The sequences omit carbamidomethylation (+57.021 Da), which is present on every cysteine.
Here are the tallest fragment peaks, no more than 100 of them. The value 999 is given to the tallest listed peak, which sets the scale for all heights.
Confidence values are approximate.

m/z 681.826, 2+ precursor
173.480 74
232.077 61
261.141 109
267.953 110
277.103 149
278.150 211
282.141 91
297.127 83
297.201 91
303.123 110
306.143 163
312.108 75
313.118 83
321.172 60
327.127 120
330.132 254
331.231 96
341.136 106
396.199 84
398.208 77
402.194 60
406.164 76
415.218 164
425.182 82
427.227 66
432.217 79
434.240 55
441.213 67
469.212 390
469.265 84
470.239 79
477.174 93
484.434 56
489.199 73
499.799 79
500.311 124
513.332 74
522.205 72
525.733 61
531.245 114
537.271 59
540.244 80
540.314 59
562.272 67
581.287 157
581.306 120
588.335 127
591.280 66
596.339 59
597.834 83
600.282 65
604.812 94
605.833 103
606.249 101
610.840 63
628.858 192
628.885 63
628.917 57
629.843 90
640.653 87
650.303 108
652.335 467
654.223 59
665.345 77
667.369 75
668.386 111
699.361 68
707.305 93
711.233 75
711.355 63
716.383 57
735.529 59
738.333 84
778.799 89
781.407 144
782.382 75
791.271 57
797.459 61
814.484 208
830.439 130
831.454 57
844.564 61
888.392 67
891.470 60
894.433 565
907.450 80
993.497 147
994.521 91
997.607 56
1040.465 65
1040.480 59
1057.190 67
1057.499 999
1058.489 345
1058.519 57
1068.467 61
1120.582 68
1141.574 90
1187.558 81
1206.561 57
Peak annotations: none
Peptide call: none found
Neutral mass: 1361.637 Da

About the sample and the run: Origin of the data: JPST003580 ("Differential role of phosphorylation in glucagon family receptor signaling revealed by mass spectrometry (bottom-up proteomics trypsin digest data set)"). Biological source: Homo sapiens. Experimental condition: strain: FreeStyle 293-F; material: cells; treatment: vehicle (DMSO); time: 10 min. The protease used was trypsin.